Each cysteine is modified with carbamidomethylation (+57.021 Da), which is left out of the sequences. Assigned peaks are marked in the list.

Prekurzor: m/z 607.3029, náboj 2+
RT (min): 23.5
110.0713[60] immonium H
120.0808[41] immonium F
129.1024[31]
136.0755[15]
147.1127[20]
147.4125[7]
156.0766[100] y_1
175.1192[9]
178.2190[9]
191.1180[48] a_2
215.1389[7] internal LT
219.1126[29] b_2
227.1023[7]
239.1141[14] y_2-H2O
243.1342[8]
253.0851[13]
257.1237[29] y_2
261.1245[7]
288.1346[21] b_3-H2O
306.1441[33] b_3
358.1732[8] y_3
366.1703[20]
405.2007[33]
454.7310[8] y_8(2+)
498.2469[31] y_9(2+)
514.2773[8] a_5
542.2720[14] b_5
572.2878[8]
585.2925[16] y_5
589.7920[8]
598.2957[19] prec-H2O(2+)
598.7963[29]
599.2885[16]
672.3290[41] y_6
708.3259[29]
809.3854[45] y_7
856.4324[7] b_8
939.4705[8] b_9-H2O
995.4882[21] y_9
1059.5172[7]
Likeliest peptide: AFSVHSNLTTH
Confidence: 0.99
Modified residues: none
Calculated monoisotopic mass: 1212.5887 Da
Error: +2.1 ppm
Intensity explained: 69%
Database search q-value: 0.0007
Neutral mass: 1212.591 Da
Peptide ends: one end was not made by the enzyme
Order not fixed by the main ion series: A1-F2, N7-L8

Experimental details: Recorded for this sample: run type: standard; material: synthetic tryptic peptide pool. Acquisition: HCD on Orbitrap Fusion ETD. These are synthetic peptides, not a digest.